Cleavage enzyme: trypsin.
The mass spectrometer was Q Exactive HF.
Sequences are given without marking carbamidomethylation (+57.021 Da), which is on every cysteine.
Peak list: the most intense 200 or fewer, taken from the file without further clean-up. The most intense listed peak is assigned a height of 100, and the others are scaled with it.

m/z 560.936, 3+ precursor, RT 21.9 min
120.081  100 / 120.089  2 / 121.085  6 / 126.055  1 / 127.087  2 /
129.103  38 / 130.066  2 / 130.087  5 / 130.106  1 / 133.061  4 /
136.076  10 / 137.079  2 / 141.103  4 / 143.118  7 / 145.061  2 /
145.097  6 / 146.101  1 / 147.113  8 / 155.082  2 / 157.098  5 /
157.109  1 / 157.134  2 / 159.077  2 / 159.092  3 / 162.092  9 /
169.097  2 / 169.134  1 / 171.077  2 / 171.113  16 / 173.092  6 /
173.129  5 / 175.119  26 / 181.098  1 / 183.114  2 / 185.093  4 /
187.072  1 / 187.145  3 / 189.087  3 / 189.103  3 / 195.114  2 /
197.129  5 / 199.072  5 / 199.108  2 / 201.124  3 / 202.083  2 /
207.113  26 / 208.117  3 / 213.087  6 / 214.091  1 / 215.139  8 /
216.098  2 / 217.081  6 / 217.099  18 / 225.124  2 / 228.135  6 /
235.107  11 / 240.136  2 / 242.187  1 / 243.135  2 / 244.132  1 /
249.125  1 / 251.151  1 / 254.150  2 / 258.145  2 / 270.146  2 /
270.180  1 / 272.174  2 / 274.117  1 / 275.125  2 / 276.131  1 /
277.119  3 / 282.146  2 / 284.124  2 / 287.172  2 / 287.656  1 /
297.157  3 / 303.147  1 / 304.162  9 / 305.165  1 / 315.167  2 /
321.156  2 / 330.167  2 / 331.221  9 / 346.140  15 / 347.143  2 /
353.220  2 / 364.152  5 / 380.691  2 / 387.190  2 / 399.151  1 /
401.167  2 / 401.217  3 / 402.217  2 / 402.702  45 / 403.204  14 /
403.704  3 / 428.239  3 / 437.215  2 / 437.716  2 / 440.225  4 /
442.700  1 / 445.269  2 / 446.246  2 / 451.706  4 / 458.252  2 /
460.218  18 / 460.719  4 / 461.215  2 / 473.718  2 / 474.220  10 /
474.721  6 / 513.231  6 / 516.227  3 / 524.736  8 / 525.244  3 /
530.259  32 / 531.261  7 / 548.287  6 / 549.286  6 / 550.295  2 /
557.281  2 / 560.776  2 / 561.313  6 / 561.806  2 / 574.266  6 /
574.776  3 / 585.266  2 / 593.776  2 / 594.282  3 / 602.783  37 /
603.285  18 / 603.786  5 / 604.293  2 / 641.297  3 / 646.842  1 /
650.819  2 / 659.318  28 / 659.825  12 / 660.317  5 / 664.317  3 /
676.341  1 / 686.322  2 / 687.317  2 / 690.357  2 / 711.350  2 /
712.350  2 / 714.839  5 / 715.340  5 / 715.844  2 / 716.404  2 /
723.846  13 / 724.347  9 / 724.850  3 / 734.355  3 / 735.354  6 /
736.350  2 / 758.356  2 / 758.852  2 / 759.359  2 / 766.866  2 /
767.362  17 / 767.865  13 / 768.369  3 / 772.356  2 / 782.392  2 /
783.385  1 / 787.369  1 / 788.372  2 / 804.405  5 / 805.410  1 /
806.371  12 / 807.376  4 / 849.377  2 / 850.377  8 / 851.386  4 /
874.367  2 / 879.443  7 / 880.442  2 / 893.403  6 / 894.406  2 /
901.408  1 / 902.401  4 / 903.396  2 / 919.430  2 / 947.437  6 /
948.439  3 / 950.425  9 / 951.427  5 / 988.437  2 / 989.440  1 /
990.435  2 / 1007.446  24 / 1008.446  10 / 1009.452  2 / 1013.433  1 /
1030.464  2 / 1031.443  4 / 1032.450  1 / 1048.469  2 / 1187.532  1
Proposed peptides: {"FSEIGVEN[Deamidated]TEENRR": "near certain"}
Molecular formula: C69H109N21O28
Peak labels:
immonium F: 120.081
immonium F iso1: 121.085
internal-GV-CO: 129.103
internal-GV-CO iso1: 130.106
internal-IG-CO: 143.118
internal-GV: 157.098
y(1)-H2O: 157.109
internal-IG: 171.113
y(1): 175.119
internal-SE-CO: 189.087
internal-SE-H2O: 199.072
a(2): 207.113
a(2) iso1: 208.117
internal-EI-CO: 215.139
internal-SE: 217.081
b(2)-H2O: 217.099
internal-EI-H2O: 225.124
b(2): 235.107
internal-EI: 243.135
internal-IGV: 270.180
y(4)++: 287.656
internal-SEI: 330.167
y(2): 331.221
b(3)-H2O: 346.140
b(3)-H2O iso1: 347.143
b(3): 364.152
internal-SEIG: 387.190
internal-GVEN[Deamidated]: 401.167
y(6)++: 402.702
y(6)++ iso1: 403.204
y(6)++ iso2: 403.704
y(3)-NH3: 428.239
y(3): 445.269
y(7)-NH3++: 451.706
y(7)++: 460.218
y(7)++ iso1: 460.719
y(8)-NH3++: 516.227
y(8)++: 524.736
y(4)-NH3: 557.281
y(9)++: 574.266
y(10)-H2O++: 593.776
y(10)++: 602.783
y(10)++ iso1: 603.285
y(10)++ iso2: 603.786
y(10)++ iso3: 604.293
y(11)-NH3++: 650.819
y(11)++: 659.318
y(11)++ iso1: 659.825
y(5)-NH3: 686.322
y(12)-H2O++: 714.839
y(12)-H2O++ iso1: 715.340
y(12)-H2O++ iso2: 715.844
y(12)++: 723.846
y(12)++ iso1: 724.347
y(12)++ iso2: 724.850
y(13)-H2O++: 758.356
y(13)-H2O++ iso1: 758.852
y(13)-H2O++ iso2: 759.359
y(13)++: 767.362
y(13)++ iso1: 767.865
y(13)++ iso2: 768.369
y(6)-NH3: 787.369
y(6): 804.405
y(6) iso1: 805.410
y(7)-H2O: 901.408
y(7)-NH3: 902.401
y(7): 919.430
y(8)-H2O: 1030.464
y(8)-NH3: 1031.443
y(8)-NH3 iso1: 1032.450
y(8): 1048.469
y(10)-NH3: 1187.532